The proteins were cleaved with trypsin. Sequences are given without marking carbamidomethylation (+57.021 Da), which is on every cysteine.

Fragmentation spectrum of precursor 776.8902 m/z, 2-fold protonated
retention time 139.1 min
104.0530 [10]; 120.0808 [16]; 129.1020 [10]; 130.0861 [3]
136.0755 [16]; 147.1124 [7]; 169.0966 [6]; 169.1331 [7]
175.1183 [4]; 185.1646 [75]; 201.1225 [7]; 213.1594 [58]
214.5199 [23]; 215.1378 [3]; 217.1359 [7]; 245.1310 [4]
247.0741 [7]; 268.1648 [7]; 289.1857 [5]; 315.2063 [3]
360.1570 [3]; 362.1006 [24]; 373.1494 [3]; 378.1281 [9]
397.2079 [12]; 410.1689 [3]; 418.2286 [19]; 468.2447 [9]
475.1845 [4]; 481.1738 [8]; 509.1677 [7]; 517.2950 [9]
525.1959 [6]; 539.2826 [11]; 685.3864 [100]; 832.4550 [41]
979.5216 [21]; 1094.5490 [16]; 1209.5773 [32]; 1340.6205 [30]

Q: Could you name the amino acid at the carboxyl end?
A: The residue is lysine (K).

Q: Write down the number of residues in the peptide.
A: The peptide is 14 residues long.

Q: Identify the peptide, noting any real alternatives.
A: VLMDDFFPAVEAAK
Reliability: firm, 99%

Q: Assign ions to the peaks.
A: 147.1124 y(1), 289.1857 y(3), 418.2286 y(4), 517.2950 y(5), 685.3864 y(7), 832.4550 y(8), 979.5216 y(9), 1094.5490 y(10), 1209.5773 y(11), 1340.6205 y(12), 213.1594 b(2), 129.1020 y(1)-H2O, 130.0861 y(1)-NH3, 201.1225 y(2)-NH3, 185.1646 a(2), 169.0966 internal PA, 217.1359 internal LM-CO, 245.1310 internal LM, 247.0741 internal MD, 268.1648 internal PAV, 360.1570 internal LMD, 362.1006 internal MDD, 378.1281 internal DDF, 397.2079 internal PAVE, 410.1689 internal DFF, 468.2447 internal PAVEA, 475.1845 internal LMDD, 509.1677 internal MDDF, 525.1959 internal DDFF, 539.2826 internal PAVEAA, 104.0530 Imm-M, 120.0808 Imm-F

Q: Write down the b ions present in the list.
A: b2.

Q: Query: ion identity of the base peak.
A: m/z 685.3864 represents y(7), namely the last 7 residues (PAVEAAK), charge 1+.